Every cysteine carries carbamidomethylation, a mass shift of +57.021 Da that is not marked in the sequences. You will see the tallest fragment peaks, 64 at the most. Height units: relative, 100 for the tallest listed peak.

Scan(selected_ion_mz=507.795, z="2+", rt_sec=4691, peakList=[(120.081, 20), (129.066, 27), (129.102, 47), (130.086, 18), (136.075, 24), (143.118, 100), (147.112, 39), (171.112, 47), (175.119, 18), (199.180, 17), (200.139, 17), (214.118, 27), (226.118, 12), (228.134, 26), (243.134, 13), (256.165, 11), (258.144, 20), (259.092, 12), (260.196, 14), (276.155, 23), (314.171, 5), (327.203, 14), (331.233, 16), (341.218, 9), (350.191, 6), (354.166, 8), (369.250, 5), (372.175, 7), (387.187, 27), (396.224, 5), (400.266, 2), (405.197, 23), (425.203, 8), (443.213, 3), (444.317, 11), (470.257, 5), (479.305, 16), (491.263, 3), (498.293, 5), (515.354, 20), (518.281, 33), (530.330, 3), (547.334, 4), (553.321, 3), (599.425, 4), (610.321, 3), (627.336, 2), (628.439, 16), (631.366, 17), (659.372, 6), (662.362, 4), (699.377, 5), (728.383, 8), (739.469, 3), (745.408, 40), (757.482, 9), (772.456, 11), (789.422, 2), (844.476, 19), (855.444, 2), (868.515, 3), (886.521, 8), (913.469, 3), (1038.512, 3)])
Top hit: GAEELALALK (0.99)
Monoisotopic mass: 1013.5757 Da; Backbone bonds with an ion: 8 of 9; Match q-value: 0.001; Measured neutral mass: 1013.575 Da; Residues the ladder does not order: G1-A2
Labelled peaks: y1 147.112 | y2 260.196 | y3 331.233 | y4 444.317 | y5 515.354 | y6 628.439 | y7 757.482 | y8 886.521 | b2 129.066 | y1-18 129.102 | y1-17 130.086 | y7-18 739.469 | y8-18 868.515

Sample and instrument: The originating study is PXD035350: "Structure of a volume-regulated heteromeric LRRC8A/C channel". The study's record names Homo sapiens and Mus musculus. Cleaved with trypsin. For these measurements the instrument was Orbitrap Exploris 480.